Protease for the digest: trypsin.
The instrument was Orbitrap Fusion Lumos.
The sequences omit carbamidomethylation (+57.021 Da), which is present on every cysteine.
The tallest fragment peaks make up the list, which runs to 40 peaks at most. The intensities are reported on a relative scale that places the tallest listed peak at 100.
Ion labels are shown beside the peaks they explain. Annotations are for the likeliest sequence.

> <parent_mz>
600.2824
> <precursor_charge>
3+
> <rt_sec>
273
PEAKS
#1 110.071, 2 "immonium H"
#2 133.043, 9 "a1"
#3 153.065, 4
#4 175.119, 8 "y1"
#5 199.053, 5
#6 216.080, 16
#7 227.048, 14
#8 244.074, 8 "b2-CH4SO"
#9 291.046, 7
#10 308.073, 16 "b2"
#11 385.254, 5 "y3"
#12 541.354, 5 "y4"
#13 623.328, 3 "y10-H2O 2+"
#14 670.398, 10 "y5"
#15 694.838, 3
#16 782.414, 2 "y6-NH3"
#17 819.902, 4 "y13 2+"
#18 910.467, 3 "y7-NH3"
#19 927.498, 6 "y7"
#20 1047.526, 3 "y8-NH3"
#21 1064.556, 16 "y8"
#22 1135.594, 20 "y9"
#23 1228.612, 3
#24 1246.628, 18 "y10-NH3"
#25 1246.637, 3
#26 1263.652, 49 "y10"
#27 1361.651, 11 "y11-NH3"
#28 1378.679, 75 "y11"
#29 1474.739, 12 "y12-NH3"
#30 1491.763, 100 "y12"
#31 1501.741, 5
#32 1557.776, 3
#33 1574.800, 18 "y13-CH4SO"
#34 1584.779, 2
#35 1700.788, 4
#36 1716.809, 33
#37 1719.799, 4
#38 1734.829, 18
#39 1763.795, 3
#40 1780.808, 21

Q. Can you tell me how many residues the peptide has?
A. Residues: 14.

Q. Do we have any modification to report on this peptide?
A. Yes, it carries oxidation on M2.

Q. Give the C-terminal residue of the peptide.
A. Arginine, R.

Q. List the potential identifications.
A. CM(+15.99)IDQAHQEERPIR
Certainty: confident, 99%